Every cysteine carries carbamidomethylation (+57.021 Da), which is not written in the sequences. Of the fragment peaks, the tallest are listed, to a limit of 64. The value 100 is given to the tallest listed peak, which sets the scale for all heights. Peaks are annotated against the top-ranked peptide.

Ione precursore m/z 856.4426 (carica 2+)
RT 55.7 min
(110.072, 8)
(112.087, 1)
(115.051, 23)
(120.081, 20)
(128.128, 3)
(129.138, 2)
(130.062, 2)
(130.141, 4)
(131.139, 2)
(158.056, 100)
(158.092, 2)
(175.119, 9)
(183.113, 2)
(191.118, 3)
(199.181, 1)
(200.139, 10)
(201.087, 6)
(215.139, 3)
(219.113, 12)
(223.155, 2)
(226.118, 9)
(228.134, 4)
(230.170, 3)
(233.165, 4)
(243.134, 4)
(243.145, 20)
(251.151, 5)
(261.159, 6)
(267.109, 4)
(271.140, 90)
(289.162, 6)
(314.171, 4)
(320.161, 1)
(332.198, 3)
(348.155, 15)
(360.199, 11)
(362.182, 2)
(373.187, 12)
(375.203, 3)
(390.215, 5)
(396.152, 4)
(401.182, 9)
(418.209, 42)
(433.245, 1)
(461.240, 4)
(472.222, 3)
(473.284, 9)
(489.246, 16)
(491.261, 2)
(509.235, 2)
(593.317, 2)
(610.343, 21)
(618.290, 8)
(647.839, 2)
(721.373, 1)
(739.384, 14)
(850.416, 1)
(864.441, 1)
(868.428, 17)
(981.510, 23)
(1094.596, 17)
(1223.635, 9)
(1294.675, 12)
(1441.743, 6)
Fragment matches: 158.056 = b1, 271.140 = b2, 418.209 = b3, 981.510 = y8, 610.343 = y5, 243.145 = a2, 120.081 = imm(F), 868.428 = y7, 1094.596 = y9, 489.246 = b4, 348.155 = FAE internal, 739.384 = y6, 1294.675 = y11, 219.113 = FA internal, 360.199 = y3, 1223.635 = y10, 401.182 = b3-NH3, 175.119 = y1, 473.284 = y4, 110.072 = imm(H), 618.290 = b5, 1441.743 = y12, 289.162 = y2, 201.087 = AE internal, 261.159 = LF internal, 390.215 = a3, 251.151 = HL internal, 267.109 = EH internal, 314.171 = AEI internal, 461.240 = LFAE internal, 396.152 = EEH internal, 233.165 = LF-CO internal, 243.134 = EI internal, 332.198 = LFA internal, 215.139 = EI-CO internal, 191.118 = FA-CO internal, 472.222 = b4-NH3, 491.261 = y8++, 647.839 = y11++, 509.235 = IEEH internal, 130.062 = a1, 593.317 = y5-NH3, 223.155 = HL-CO internal, 158.092 = y1-NH3, 721.373 = y12++, 850.416 = y7-H2O, 112.087 = imm(R-NH3)
First choice: [+43.0058]-NLFAEIIEEHLANR
ID confidence: 0.99
Mods: carbamylation on the N-terminus
Elemental formula: C75H118N22O24
Intensity explained: 87%
From protein: Histone PARylation factor 1 (HPF1, Q9NWY4)
Organism: Homo sapiens
Residues the ladder does not order: none

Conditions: The sample analysed here came from Homo sapiens. FASP tryptic digestion, TMT-10plex labelling, pooled and separated by HiRIEF isoelectric focusing (IPG strips), fractions run on nano C18 LC with Q Exactive, HCD MS/MS top 5. Recorded for this sample: strain: U1810; material: lung cancer cell line cells; time: 32 h after transfection; method: TMT-10plex, HiRIEF, Q Exactive. The protease used was trypsin. MS2 fragmentation method: HCD.